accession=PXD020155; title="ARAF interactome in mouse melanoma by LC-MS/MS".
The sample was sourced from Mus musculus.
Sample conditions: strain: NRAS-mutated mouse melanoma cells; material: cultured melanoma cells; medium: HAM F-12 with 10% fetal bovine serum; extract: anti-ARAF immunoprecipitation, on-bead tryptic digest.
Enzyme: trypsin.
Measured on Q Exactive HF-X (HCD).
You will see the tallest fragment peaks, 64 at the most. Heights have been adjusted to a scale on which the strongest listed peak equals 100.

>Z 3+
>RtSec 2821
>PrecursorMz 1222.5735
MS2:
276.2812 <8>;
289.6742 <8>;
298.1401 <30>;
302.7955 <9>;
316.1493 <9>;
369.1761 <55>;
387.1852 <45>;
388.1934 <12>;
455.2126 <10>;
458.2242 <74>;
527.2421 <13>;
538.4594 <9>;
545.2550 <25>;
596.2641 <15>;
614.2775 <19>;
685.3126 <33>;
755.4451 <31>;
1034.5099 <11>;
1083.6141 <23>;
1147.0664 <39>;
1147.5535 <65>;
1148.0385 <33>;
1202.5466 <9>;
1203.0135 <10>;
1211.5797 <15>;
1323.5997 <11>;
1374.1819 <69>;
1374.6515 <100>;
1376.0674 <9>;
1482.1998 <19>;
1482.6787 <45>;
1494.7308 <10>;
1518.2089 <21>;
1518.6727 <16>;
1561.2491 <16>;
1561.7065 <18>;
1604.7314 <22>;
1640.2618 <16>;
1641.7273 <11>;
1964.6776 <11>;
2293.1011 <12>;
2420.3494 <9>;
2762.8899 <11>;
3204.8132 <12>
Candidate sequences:
1. (ac)-ATTAASSASEPEVEPQAGPEAEGEEDEAKPAGVQRK, highly likely
Chemical formula: C151H241N43O63; Explained intensity: 56%; Backbone bonds with an ion: 11 of 35; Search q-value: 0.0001; Source protein: Spliceosome associated factor 3, U4/U6 recycling protein (Sart3, Q9JLI8); Protein's organism: Mus musculus; Precursor neutral mass: 3664.699 Da; Residues the ladder does not order: A1-T3, S7-A8, S9-E10, P11-V13, P15-Q16, A17-D26, E27-K29, P30-K36
Fragment ions: 298.1401 = b3-H2O, 316.1493 = b3, 369.1761 = b4-H2O, 387.1852 = b4, 455.2126 = internal EPEV, 458.2242 = b5, 527.2421 = b6-H2O, 545.2550 = b6, 614.2775 = b7-H2O, 685.3126 = b8-H2O, 755.4451 = y7, 1034.5099 = y20++, 1083.6141 = y10, 1147.0664 = y22++, 1211.5797 = y23++, 1374.1819 = y26++, 1482.1998 = y28++, 1561.2491 = y30++, 1604.7314 = y31++, 1640.2618 = y32++, 2293.1011 = y22